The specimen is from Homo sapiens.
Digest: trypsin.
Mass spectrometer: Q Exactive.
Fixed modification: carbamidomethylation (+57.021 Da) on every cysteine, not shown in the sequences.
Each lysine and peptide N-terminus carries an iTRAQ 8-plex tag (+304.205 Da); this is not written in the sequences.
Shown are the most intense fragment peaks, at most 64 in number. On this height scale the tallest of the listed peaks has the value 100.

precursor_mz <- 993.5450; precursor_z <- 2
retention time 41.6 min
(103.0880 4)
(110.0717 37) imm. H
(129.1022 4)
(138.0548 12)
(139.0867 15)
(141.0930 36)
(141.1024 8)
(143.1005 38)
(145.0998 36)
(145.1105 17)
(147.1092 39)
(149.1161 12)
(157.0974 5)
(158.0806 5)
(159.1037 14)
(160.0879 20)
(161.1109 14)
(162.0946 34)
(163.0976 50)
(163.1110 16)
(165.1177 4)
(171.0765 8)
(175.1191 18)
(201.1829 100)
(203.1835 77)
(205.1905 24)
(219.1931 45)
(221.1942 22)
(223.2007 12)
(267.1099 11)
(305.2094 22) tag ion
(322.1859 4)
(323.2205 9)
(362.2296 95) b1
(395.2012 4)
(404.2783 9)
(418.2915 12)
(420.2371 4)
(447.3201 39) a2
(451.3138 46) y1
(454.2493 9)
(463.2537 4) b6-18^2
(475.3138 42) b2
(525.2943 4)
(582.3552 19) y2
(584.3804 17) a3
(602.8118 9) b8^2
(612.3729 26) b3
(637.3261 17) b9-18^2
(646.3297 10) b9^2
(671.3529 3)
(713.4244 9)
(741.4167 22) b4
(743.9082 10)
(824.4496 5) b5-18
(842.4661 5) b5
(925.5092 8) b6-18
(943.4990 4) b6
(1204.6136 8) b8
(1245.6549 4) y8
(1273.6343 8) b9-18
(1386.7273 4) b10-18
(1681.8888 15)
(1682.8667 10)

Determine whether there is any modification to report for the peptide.
No modification to report.

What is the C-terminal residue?
Residue: lysine (K).

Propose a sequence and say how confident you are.
* GIHETTFNSIMK 99%

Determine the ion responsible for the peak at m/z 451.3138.
Ion y1 is the peak at m/z 451.3138: the last residue (K), charge 1+.